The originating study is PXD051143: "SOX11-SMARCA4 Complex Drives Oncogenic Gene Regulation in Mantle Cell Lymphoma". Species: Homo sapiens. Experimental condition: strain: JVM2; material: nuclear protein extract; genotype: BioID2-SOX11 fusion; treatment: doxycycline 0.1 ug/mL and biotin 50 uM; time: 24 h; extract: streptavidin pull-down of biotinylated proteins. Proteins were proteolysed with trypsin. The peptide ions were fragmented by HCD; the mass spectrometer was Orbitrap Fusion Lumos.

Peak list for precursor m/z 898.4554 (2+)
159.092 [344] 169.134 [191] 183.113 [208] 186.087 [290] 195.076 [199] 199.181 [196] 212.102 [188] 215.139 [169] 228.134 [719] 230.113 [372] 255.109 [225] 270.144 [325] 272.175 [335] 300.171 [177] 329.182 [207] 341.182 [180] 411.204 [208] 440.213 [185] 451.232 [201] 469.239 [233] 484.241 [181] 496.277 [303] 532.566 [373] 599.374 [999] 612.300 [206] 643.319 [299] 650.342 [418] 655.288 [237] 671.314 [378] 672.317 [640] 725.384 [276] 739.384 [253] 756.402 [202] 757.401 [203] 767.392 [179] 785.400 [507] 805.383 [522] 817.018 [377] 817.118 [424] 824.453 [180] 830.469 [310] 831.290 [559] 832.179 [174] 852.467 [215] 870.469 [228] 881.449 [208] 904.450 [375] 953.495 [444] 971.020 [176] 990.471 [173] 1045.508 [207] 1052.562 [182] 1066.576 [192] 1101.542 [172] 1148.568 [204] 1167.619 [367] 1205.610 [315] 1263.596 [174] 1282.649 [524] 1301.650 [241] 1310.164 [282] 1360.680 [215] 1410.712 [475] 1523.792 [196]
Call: NASLQDTLEVLQSSYK
Confidence: very high
Mods: none; Molecular formula: C77H126N20O29; Share of listed intensity explained: 19%; Bonds covered: 11 of 15; Stretches of unproven order: N1-A2, S13-K16
Assigned peaks:
* 484.241 = y4
* 612.300 = y5
* 725.384 = y6
* 824.453 = y7
* 953.495 = y8
* 1066.576 = y9
* 1167.619 = y10
* 1282.649 = y11
* 1410.712 = y12
* 1523.792 = y13
* 186.087 = b2
* 255.109 = b3-H2O